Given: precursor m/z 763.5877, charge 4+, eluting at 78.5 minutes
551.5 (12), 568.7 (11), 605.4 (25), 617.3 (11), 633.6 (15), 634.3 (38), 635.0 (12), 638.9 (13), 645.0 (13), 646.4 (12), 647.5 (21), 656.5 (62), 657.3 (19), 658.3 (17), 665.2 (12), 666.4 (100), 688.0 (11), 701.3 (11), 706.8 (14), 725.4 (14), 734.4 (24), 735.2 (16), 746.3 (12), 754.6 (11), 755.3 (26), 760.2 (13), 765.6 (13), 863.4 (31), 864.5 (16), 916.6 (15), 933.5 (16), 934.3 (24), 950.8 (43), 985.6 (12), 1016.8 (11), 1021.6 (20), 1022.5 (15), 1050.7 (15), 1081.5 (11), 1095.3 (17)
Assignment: AGQDM[Oxidation]GLEHGFEKPLDSAMSAEEDTDVR
Estimated confidence: medium
Not ruled out: AGQDMGLEHGFEKPLDSAM[Oxidation]SAEEDTDVR (very low)
Measured neutral mass: 3050.322 Da
Identified fragments, assuming the first:
- 605.4: y5
- 634.3: b18³⁺
- 645.0: b12²⁺
- 734.4: y6
- 863.4: y7
- 864.5: y7 M+1
- 950.8: b18²⁺
- 1021.6: y9
- 1022.5: y9 M+1
- 1095.3: b21²⁺

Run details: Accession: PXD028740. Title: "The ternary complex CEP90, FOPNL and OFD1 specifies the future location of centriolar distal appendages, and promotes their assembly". Sample from Homo sapiens. Sample details: strain: HEK293 Flp-In T-REx; material: centrosome-nucleus complexes; extract: streptavidin pull-down (BioID). The proteins were cleaved with trypsin. Which instrument and fragmentation? Orbitrap Fusion and CID. Fragments were measured at unit resolution, so match them within 0.5 m/z.